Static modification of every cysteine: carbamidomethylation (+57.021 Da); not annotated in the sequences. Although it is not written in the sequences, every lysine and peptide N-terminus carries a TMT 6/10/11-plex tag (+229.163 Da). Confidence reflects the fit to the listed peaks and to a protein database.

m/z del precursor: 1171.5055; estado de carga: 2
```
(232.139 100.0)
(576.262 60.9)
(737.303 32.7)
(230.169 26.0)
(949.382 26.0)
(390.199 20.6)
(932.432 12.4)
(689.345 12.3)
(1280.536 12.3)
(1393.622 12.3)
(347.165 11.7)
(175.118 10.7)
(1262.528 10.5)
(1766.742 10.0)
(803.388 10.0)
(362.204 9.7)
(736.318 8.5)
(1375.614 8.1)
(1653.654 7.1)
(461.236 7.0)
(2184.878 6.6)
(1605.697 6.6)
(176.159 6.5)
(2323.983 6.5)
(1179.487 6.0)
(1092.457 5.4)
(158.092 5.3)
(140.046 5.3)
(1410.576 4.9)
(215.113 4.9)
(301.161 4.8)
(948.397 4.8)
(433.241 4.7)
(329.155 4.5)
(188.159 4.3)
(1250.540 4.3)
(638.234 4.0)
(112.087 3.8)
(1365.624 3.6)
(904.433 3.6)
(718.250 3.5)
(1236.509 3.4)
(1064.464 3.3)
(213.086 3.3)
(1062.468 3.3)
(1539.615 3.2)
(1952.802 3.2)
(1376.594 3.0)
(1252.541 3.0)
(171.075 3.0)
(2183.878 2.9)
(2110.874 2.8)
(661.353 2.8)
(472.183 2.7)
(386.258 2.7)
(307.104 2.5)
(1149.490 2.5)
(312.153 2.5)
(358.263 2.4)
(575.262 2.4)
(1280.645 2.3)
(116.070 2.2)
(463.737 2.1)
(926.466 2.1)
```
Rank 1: CADINECSTIPDVCMN(deam)GR (confidence 0.99)
PTMs: deamidation on N16
Elemental formula: C89[13C]4H153N26[15N]O35S4
Calculated monoisotopic mass: 2341.0010 Da
Precursor mass error: -1.9 ppm
Matched intensity: 86%
Cleavages seen: 15 of 17
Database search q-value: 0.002
Measured neutral mass: 2340.996 Da
Marked peaks:
mz,ion
112.087,imm R-NH3
158.092,y1-NH3
175.118,y1
213.086,internal PD
215.113,y2-NH3
230.169,cleaved tag
232.139,y2
312.153,internal PDV
329.155,y3-H2O
347.165,y3
362.204,a1
390.199,b1
433.241,a2
461.236,b2
472.183,internal PDVC
576.262,b3
638.234,y5
661.353,a4
689.345,b4
718.250,internal PDVCMN(deam)
737.303,y6
803.388,b5
904.433,a6
932.432,b6
949.382,y8
1062.468,y9
1064.464,a7
1092.457,b7
1179.487,b8
1250.540,y11
1252.541,a9
1262.528,b9-H2O
1280.536,b9
1365.624,a10
1375.614,b10-H2O
1376.594,b10-NH3
1393.622,b10
1410.576,y12
1539.615,y13
1605.697,b12
1653.654,y14
1766.742,y15
1952.802,y17
2110.874,b16

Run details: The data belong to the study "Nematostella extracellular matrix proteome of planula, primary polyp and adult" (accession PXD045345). The sample comes from Nematostella vectensis. Sample details: material: decellularized mesoglea (extracellular matrix). The enzyme used for digestion was trypsin. Which instrument? Q Exactive.